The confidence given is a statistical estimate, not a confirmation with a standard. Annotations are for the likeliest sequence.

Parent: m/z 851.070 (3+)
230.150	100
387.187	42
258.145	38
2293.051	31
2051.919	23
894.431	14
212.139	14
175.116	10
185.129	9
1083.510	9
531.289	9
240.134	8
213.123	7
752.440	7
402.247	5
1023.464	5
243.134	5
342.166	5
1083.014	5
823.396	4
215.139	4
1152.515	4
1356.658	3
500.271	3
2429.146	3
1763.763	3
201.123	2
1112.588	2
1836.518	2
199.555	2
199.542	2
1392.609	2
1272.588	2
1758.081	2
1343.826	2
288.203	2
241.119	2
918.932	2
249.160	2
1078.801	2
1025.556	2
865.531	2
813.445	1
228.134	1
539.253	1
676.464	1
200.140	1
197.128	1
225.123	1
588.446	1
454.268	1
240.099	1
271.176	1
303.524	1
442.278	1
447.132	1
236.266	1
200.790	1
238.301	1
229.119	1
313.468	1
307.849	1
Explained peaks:
mz,ion
230.150,a2
387.187,b3
258.145,b2
2051.919,y17
894.431,y7
175.116,y1
1083.510,y18++ M+1
531.289,y4
240.134,b2-H2O
402.247,y3
1023.464,y8
243.134,int(LE)
1083.014,y18++
823.396,y6
215.139,int(LE-CO)
1152.515,y9
500.271,b4
201.123,int(IS)
288.203,y2
228.134,int(NI)
200.140,int(NI-CO)
225.123,int(LE-H2O)
271.176,y2-NH3
Proposed peptides:
* [Carbamidomethyl]-SLEISEQEAAQREEAYEENIR 75%

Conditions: Taxon: Schistosoma mansoni. Conditions of this sample: material: esophageal fragment; time: adult, 45 days after mouse infection. Protein cleavage by trypsin.